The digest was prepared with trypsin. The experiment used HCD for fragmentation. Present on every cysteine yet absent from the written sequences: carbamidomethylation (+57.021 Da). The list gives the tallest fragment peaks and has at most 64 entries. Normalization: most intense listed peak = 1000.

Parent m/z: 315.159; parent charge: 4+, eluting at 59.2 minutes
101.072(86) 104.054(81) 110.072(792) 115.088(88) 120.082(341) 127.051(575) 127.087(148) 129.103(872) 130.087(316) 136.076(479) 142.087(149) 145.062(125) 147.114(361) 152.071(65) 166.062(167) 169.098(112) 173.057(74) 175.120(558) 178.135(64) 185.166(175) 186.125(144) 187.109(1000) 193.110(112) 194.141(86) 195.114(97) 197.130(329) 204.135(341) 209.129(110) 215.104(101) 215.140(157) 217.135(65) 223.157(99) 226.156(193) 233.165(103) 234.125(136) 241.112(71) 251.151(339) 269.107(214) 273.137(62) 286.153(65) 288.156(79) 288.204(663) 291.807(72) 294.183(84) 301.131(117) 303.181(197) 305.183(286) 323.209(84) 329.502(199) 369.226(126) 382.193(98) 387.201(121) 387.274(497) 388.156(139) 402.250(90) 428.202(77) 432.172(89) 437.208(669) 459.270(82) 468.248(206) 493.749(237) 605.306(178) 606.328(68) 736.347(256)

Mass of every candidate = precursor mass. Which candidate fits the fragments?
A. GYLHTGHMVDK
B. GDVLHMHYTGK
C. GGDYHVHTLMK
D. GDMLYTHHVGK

B, GDVLHMHYTGK. For the b and y ions, the match counts are 1 for A, 11 for B, 1 for C and 4 for D.

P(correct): 0.99
Annotation:
mz,ion
147.114,y1 +K
204.135,y2 +G
305.183,y3 +T
468.248,y4 +Y
605.306,y5 +H
736.347,y6 +M
437.208,y7++ +H
291.807,y7+++
493.749,y8++ +L
329.502,y8+++
173.057,b2 +GD
129.103,y1-H2O
130.087,y1-NH3
186.125,y2-H2O
187.109,y2-NH3
288.156,y3-NH3
428.202,y7-H2O++
145.062,a2
215.104,internal DV
223.157,internal LH-CO
241.112,internal HM-CO
251.151,internal LH
269.107,internal HM
273.137,internal HY-CO
301.131,internal HY
382.193,internal LHM
432.172,internal MHY
104.054,immonium M
110.072,immonium H
136.076,immonium Y